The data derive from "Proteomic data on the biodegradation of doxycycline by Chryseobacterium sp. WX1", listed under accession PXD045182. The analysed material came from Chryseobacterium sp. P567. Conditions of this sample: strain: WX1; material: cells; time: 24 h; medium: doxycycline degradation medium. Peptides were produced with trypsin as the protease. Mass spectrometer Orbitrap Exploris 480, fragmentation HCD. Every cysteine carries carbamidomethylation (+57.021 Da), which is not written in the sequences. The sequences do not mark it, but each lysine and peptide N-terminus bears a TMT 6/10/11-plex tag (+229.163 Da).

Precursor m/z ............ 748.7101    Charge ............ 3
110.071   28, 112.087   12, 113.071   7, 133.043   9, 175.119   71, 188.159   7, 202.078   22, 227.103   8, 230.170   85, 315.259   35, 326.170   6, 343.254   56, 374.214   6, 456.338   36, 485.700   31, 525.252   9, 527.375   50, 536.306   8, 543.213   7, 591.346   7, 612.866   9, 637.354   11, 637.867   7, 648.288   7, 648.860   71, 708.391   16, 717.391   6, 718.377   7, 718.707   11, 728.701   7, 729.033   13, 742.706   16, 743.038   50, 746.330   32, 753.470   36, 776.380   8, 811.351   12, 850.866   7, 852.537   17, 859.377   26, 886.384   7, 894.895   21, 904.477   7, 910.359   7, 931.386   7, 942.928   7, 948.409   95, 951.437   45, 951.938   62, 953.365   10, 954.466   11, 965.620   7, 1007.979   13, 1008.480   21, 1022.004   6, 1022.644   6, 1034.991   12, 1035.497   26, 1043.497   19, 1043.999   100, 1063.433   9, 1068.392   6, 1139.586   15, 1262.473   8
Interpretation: ILAPEVIGHDHYNCAQR and a sodium ion in place of a proton (+21.982 Da), position not fixed by the fragments
Confidence in the match: 0.90
Protein match: ATP synthase subunit beta (atpD, A0A1Z3W0T5) | Precursor neutral mass: 2243.108 Da
Peak labels: 175.119 y1 | 374.214 y3 | 648.288 y5 | 811.351 y6 | 948.409 y7 | 543.213 y8(2+) | 746.330 y12(2+) | 859.377 y14(2+) | 894.895 y15(2+) | 951.437 y16(2+) | 343.254 b1 | 456.338 b2 | 527.375 b3 | 753.470 b5 | 852.537 b6 | 965.620 b7 | 1022.644 b8 | 648.860 b10(2+) | 717.391 b11(2+) | 1035.497 b16(2+) | 931.386 y7-NH3 | 1068.392 y8-NH3 | 1262.473 y10-NH3 | 850.866 y14-NH3(2+) | 886.384 y15-NH3(2+) | 942.928 y16-NH3(2+) | 708.391 b11-H2O(2+) | 315.259 a1 | 742.706 parent-H2O(3+) | 743.038 parent-NH3(3+) | 227.103 int. PE | 326.170 int. PEV | 110.071 imm. H | 112.087 imm. R-NH3 | 133.043 imm. C(cam) | 230.170 intact tag | 951.938 y16(2+) iso1